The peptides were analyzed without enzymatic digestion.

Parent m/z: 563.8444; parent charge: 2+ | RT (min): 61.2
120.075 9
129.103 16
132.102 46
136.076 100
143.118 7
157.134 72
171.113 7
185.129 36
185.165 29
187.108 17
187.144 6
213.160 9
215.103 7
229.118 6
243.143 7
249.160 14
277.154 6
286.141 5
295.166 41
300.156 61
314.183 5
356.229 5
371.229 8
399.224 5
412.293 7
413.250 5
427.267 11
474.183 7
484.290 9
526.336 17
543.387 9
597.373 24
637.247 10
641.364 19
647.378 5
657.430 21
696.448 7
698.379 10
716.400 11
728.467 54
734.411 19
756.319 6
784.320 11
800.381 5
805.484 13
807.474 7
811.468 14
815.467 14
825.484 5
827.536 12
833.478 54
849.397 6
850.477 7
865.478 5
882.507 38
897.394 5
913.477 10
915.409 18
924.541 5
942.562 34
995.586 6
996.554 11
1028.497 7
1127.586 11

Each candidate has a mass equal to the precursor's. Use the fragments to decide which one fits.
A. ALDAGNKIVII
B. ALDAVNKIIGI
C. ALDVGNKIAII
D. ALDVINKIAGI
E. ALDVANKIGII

Choice E, ALDVANKIGII. Matched b and y ions per candidate: 7 for A, 10 for B, 11 for C, 8 for D and 13 for E.

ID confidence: 99%
Labelled peaks: 132.10 [y1]; 157.13 [a2]; 185.13 [b2]; 286.14 [int. DVA]; 300.16 [b3]; 314.18 [int. ANK]; 356.23 [int. NKI]; 371.23 [a4]; 399.22 [b4]; 412.29 [int. KIGI]; 413.25 [b8(2+)]; 427.27 [int. ANKI]; 543.39 [y5]; 657.43 [y6]; 728.47 [y7]; 807.47 [b8-18]; 825.48 [b8]; 827.54 [y8]; 865.48 [b9-17]; 882.51 [b9]; 942.56 [y9]; 995.59 [b10]
Likely also present: VLDDKDYFL, 2+, precursor 564.28. Ions: 213.16 [b2]; 800.38 [y6]; 849.40 [b7]; 915.41 [y7]; 1028.50 [y8]